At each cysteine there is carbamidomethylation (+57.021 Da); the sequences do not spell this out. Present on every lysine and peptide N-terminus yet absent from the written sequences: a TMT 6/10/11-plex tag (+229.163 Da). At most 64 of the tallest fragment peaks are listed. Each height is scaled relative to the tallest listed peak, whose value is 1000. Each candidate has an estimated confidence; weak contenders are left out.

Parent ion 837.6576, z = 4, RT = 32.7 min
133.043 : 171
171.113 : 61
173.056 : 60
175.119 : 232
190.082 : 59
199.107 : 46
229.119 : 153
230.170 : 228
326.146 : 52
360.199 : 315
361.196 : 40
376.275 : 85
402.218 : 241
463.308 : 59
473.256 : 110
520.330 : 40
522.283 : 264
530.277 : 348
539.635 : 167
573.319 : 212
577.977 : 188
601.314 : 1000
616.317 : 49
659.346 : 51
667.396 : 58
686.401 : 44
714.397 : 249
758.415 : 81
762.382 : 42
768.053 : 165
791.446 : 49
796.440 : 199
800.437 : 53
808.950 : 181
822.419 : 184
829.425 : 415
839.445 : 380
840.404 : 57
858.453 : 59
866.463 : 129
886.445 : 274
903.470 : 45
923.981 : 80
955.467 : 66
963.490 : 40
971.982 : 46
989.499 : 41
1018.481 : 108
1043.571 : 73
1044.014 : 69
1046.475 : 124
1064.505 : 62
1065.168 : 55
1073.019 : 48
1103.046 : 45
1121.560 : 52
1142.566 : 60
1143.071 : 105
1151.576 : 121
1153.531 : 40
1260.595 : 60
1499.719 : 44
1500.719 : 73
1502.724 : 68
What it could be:
1. GDAGALDGCPTQEDDTKDREVAVEGQR (confidence 99%)
Elemental formula: C130[13C]8H225N39[15N]2O53S
Mass error: -2.6 ppm
Explained intensity: 75%
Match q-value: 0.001
Protein: AHNAK nucleoprotein 2 (Ahnak2, A0A7N9VR94)
Species: Mus musculus
Measured neutral mass: 3346.601 Da
Residues the ladder does not order: G1-D2, T11-E13, T16-D18, R19-E20, A22-E24, G25-Q26
Assignments:
133.043 : 171 [C(cam) immonium]
171.113 : 61 [internal VA]
173.056 : 60 [internal DG]
175.119 : 232 [y1]
190.082 : 59 [unknown]
199.107 : 46 [internal PT]
229.119 : 153 [internal LD]
230.170 : 228 [intact tag]
326.146 : 52 [unknown]
360.199 : 315 [y3]
361.196 : 40 [unknown]
376.275 : 85 [unknown]
402.218 : 241 [b2]
463.308 : 59 [unknown]
473.256 : 110 [b3]
520.330 : 40 [unknown]
522.283 : 264 [y9²⁺]
530.277 : 348 [b4]
539.635 : 167 [y12³⁺]
573.319 : 212 [a5]
577.977 : 188 [y13³⁺]
601.314 : 1000 [b5]
616.317 : 49 [y14³⁺]
659.346 : 51 [y6]
667.396 : 58 [unknown]
686.401 : 44 [a6]
714.397 : 249 [b6]
758.415 : 81 [y7]
762.382 : 42 [unknown]
768.053 : 165 [y18³⁺]
791.446 : 49 [unknown]
796.440 : 199 [unknown]
800.437 : 53 [y12-NH3²⁺]
808.950 : 181 [y12²⁺]
822.419 : 184 [unknown]
829.425 : 415 [b7]
839.445 : 380 [unknown]
840.404 : 57 [y20³⁺]
858.453 : 59 [a8]
866.463 : 129 [y13²⁺]
886.445 : 274 [b8]
903.470 : 45 [unknown]
923.981 : 80 [y14²⁺]
955.467 : 66 [unknown]
963.490 : 40 [unknown]
971.982 : 46 [unknown]
989.499 : 41 [unknown]
1018.481 : 108 [a9]
1043.571 : 73 [unknown]
1044.014 : 69 [y16-NH3²⁺]
1046.475 : 124 [b9]
1064.505 : 62 [unknown]
1065.168 : 55 [unknown]
1073.019 : 48 [unknown]
1103.046 : 45 [y17²⁺]
1121.560 : 52 [unknown]
1142.566 : 60 [y18-H2O²⁺]
1143.071 : 105 [y18-NH3²⁺]
1151.576 : 121 [y18²⁺]
1153.531 : 40 [unknown]
1260.595 : 60 [unknown]
1499.719 : 44 [unknown]
1500.719 : 73 [unknown]
1502.724 : 68 [unknown]

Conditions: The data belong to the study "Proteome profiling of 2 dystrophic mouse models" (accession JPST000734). Sample: Mus musculus. Sample conditions: strain: C57BL/6 background; material: tibialis anterior muscle; health: mixed: healthy and Duchenne muscular dystrophy models; time: 16 weeks of age; multiplexed genotypes: wild type, mdx, mdx52 (3 mice each); fraction: IEF fraction 13. The peptides come from proteins digested with trypsin. Instrument and fragmentation method: Q Exactive, HCD.